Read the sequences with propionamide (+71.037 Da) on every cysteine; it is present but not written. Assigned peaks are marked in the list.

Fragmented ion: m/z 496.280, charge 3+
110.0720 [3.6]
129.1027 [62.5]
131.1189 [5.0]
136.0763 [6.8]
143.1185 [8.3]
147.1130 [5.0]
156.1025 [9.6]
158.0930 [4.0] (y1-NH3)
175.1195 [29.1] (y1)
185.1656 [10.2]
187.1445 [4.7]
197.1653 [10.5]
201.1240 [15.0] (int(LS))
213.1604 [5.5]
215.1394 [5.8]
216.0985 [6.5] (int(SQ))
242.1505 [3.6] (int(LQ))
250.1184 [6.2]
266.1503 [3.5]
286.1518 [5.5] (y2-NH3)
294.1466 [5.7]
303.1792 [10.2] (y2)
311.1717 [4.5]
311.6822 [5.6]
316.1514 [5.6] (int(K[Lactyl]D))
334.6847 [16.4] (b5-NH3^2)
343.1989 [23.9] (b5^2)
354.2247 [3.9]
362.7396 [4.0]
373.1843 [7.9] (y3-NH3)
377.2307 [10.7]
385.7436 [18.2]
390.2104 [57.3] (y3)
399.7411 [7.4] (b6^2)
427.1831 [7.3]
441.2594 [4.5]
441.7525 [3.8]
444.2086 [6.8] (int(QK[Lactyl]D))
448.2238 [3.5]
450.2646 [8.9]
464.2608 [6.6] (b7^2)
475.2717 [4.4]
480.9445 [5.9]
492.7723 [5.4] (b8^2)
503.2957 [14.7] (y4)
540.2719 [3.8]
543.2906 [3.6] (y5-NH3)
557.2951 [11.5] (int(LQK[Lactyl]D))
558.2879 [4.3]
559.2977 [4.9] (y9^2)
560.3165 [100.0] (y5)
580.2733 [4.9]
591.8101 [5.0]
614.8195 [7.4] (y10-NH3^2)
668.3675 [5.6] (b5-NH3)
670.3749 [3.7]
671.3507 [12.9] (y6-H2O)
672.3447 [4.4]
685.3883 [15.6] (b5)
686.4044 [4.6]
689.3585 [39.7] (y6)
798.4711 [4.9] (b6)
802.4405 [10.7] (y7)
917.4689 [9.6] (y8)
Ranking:
1. KLQK[Lactyl]DLEGLSQR: 0.70

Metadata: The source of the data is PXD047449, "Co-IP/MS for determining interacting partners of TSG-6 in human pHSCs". Source organism: Homo sapiens. Digestion: trypsin. Fragment spectra were generated by HCD and measured on Orbitrap Fusion.